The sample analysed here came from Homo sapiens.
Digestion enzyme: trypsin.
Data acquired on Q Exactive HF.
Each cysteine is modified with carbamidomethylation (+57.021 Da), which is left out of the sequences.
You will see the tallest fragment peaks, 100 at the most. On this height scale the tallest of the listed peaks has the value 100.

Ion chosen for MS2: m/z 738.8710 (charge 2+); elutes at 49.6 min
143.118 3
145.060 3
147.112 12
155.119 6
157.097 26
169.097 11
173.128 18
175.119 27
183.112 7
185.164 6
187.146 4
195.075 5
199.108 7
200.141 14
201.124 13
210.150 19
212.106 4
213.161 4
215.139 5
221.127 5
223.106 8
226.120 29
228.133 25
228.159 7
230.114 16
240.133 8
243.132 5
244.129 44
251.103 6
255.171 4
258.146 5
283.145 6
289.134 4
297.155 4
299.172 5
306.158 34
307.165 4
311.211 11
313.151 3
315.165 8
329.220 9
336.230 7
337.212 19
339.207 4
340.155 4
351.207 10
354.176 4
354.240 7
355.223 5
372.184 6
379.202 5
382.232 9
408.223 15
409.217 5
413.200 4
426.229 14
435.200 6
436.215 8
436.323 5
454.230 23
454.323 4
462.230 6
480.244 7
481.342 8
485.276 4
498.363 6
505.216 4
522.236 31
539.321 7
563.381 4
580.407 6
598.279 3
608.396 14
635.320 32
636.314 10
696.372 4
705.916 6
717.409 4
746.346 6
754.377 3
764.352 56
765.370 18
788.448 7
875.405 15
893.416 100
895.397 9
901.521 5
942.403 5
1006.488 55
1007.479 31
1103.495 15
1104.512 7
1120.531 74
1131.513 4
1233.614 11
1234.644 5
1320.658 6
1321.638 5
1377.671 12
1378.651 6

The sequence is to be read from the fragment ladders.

The precursor m/z of 738.8710 at charge 2+ translates to a neutral mass of 1475.727 Da.

The y ladder begins at 19.018 (water plus a proton) and is read from the C-terminus:
y1 175.119: +156.101 = R
y2 306.158: +131.039 = M
y3 435.200: +129.042 = E
y4 522.236: +87.036 = S
y5 635.320: +113.084 = L/I
y6 764.352: +129.032 = E
y8 1006.488: +242.136 = tentatively E + L/I, or K + N, order unknown
y9 1120.531: +114.043 = N
y10 1233.614: +113.083 = L/I
y11 1320.658: +87.044 = S
y12 1377.671: +57.013 = G
From the last y ion up to MH+: 99.06 = V

b ladder from the N-terminus, baseline proton = 1.007:
b? 157.097: +156.090 = tentatively R, or G + V, order unknown
b? 244.129: +87.032 = S

Result: VGSLN{242.136}ELSEMR, incomplete where a mass is shown. L = Leu or Ile.

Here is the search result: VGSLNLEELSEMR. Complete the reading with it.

Gap 242.136 -> LE (242.127)
Total: 1475.729 Da calculated, 1475.727 Da from the precursor.

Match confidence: 99%
Peak labels: 893.42 is y7 | 1120.53 is y9 | 764.35 is y6 | 1006.49 is y8 | 244.13 is b3 | 306.16 is y2 | 635.32 is y5 | 522.24 is y4 | 226.12 is b3-H2O | 175.12 is y1 | 157.10 is b2 | 228.13 is LN internal | 454.23 is b5-NH3 | 173.13 is SL-CO internal | 1103.50 is y9-NH3 | 875.41 is y7-H2O | 200.14 is LN-CO internal | 201.12 is SL internal | 1377.67 is y12 | 1233.61 is y10 | 315.17 is SLN internal | 240.13 is GSL-H2O internal | 183.11 is SL-H2O internal | 435.20 is y3 | 746.35 is y6-H2O | 1320.66 is y11 | 243.13 is LE internal | 215.14 is LE-CO internal | 258.15 is GSL internal | 297.16 is SLN-H2O internal | 339.21 is b4-H2O | 505.22 is y4-NH3 | 289.13 is y2-NH3 | 145.06 is GS internal